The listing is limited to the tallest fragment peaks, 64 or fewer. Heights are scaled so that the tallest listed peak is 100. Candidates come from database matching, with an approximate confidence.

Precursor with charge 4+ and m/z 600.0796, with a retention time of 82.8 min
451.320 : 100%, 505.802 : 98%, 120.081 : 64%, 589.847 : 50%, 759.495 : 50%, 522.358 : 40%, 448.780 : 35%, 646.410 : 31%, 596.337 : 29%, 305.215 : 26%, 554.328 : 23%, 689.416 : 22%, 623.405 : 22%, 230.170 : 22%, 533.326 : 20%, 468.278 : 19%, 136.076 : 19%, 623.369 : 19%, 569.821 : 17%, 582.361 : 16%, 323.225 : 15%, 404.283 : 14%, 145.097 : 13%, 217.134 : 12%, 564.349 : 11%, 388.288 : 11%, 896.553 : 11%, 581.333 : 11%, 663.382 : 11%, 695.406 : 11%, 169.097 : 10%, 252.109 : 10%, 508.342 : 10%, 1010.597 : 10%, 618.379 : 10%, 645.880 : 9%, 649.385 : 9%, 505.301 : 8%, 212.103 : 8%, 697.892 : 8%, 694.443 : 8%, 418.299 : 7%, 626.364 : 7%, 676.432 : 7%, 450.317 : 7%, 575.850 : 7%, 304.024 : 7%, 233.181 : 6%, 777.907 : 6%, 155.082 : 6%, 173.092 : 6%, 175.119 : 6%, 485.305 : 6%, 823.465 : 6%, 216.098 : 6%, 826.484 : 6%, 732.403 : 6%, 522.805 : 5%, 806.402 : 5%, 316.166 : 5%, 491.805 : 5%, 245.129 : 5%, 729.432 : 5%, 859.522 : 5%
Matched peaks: 451.320 (y1); 522.358 (y2); 623.405 (y3); 694.443 (y4); 404.283 (b1); 533.326 (b2); 646.410 (b3); 759.495 (b4); 896.553 (b5); 448.780 (b5++); 1010.597 (b6); 505.802 (b6++); 554.328 (b7++); 589.847 (b8++); 663.382 (b9++); 676.432 (y4-H2O); 581.333 (b8-NH3++); 777.907 (b11-H2O++); 145.097 (int(AT-CO)); 155.082 (int(AT-H2O)); 169.097 (int(PA)); 173.092 (int(AT)); 212.103 (int(NP)); 252.109 (int(HN)); 316.166 (int(PAF)); 120.081 (imm(F)); 305.215 (tag ion)
Top hit: [+304.2071]-VELLHNPAFC[+57.0215]SMATAK[+304.2071], 99%
Calculated mass: 2396.2842 Da; Error: +2.1 ppm; Bond coverage: 13 of 15; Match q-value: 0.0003; Protein: Complement C3 (C3, P01026); Protein positions: 864-879; Measured neutral mass: 2396.289 Da

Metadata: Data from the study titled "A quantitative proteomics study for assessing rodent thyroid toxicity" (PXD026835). The biological material was derived from Rattus norvegicus. Conditions of this sample: strain: Wistar (RjHan:WI), male; material: liver; fraction: 1. The peptides result from digestion with trypsin. Recorded with HCD fragmentation (instrument: Q Exactive HF).